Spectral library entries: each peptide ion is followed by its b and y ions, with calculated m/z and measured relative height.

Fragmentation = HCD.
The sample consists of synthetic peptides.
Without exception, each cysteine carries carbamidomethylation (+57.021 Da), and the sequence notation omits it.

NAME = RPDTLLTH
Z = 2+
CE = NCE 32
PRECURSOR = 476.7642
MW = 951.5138
m/z                 Relative intensity  label
-----------------------------------------------------------
156.077             1000                y_1
254.161             40                  b_2
257.124             180                 y_2
369.188             90                  b_3
370.208             30                  y_3
470.236             60                  b_4
583.320             150                 b_5
584.340             40                  y_5
696.404             180                 b_6
797.452             140                 b_7

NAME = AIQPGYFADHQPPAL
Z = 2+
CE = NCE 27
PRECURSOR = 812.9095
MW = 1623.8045
m/z                 Relative intensity  label
-----------------------------------------------------------
132.102             30                  y_1
185.128             460                 b_2
300.192             220                 y_3
313.187             550                 b_3
397.245             910                 y_4
410.240             20                  b_4
467.261             10                  b_5
525.303             40                  y_5
630.325             40                  b_6
656.820             550                 y_12 2+
662.362             100                 y_6
711.844             260                 b_13 2+
720.849             70                  y_13 2+
747.362             20                  b_14 2+
777.393             90                  b_7
848.430             110                 b_8
995.495             130                 y_9
1100.516            20                  b_10
1158.558            40                  y_10
1215.579            70                  y_11
1228.575            90                  b_11
1312.632            1000                y_12

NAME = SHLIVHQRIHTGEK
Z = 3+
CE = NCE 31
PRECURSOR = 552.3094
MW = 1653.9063
m/z                 Relative intensity  label
-----------------------------------------------------------
147.113             90                  y_1
167.092             20                  y_3 2+
225.098             560                 b_2
333.177             30                  y_3
338.182             190                 b_3
434.225             50                  y_4
451.266             50                  b_4
484.767             20                  y_8 2+
486.280             20                  b_8 2+
550.335             20                  b_5
553.297             130                 y_9 2+
571.283             20                  y_5
602.831             200                 y_10 2+
611.352             30                  b_10 2+
659.373             480                 y_11 2+
690.386             20                  b_12 2+
715.915             1000                y_12 2+
754.908             100                 b_13 2+
840.469             10                  y_7
968.527             20                  y_8
1105.586            20                  y_9

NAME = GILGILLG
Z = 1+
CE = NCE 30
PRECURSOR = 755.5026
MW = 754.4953
m/z                 Relative intensity  label
-----------------------------------------------------------
171.113             10                  b_2
189.123             30                  y_2
284.197             250                 b_3
302.207             30                  y_3
341.218             270                 b_4
415.292             20                  y_4
454.302             690                 b_5
472.313             60                  y_5
567.386             1000                b_6
585.397             40                  y_6
680.471             450                 b_7

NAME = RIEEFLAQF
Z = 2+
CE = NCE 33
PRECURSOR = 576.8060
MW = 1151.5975
m/z                 Relative intensity  label
-----------------------------------------------------------
166.086             680                 y_1
294.145             110                 y_2
338.177             20                  b_5 2+
365.182             40                  y_3
399.235             40                  b_3
430.237             20                  b_7 2+
528.278             240                 b_4
675.346             860                 b_5
788.430             1000                b_6
859.467             660                 b_7
987.526             250                 b_8

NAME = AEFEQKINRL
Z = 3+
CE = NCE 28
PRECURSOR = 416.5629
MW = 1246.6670
m/z                 Relative intensity  label
-----------------------------------------------------------
132.102             50                  y_1
201.087             300                 b_2
288.203             30                  y_2
322.216             40                  y_5 2+
386.245             130                 y_6 2+
402.246             280                 y_3
450.767             140                 y_7 2+
515.330             440                 y_4
524.301             1000                y_8 2+
588.822             260                 y_9 2+
643.425             350                 y_5
771.484             320                 y_6
900.526             80                  y_7

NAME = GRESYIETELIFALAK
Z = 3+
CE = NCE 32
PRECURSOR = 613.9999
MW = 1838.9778
m/z                 Relative intensity  label
-----------------------------------------------------------
147.113             150                 y_1
214.130             30                  b_2
218.150             320                 y_2
297.138             30                  b_5 2+
331.234             250                 y_3
331.715             30                  y_6 2+
343.172             30                  b_3
353.680             30                  b_6 2+
388.257             10                  y_7 2+
402.271             360                 y_4
418.201             30                  b_7 2+
430.204             70                  b_4
468.725             80                  b_8 2+
533.246             50                  b_9 2+
549.340             1000                y_5
589.788             30                  b_10 2+
593.268             920                 b_5
662.424             890                 y_6
706.352             730                 b_6
775.508             680                 y_7
835.394             600                 b_7
904.550             220                 y_8
936.442             150                 b_8
1005.598            250                 y_9
1065.485            430                 b_9
1134.641            80                  y_10
1178.569            140                 b_10
1291.653            20                  b_11

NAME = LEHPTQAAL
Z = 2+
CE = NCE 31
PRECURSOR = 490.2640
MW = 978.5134
m/z                 Relative intensity  label
-----------------------------------------------------------
132.102             1000                y_1
203.139             390                 y_2
353.680             240                 b_6 2+
380.193             480                 b_3
389.198             170                 b_7 2+
578.293             90                  b_5
706.352             440                 b_6
777.389             980                 b_7
848.426             450                 b_8

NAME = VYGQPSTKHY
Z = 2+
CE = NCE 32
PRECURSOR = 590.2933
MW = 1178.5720
m/z                 Relative intensity  label
-----------------------------------------------------------
182.081             30                  y_1
263.139             450                 b_2
319.140             380                 y_2
320.160             110                 b_3
366.687             100                 y_6 2+
447.235             80                  y_3
448.219             70                  b_4
459.227             50                  y_8 2+
540.759             150                 y_9 2+
548.283             40                  y_4
635.315             50                  y_5
732.367             1000                y_6
917.448             450                 y_8
1080.511            110                 y_9

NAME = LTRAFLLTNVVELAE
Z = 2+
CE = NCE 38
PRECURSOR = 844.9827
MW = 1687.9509
m/z                 Relative intensity  label
-----------------------------------------------------------
148.060             370                 y_1
215.139             250                 b_2
219.098             490                 y_2
332.182             80                  y_3
371.240             80                  b_3
408.261             100                 b_7 2+
442.277             60                  b_4
458.784             110                 b_8 2+
461.224             20                  y_4
515.806             360                 b_9 2+
565.340             490                 b_10 2+
589.346             160                 b_5
614.874             20                  b_11 2+
702.430             420                 b_6
815.514             450                 b_7
916.561             220                 b_8
1030.604            1000                b_9
1129.673            490                 b_10
1228.741            160                 b_11
1357.784            480                 b_12
1470.868            20                  b_13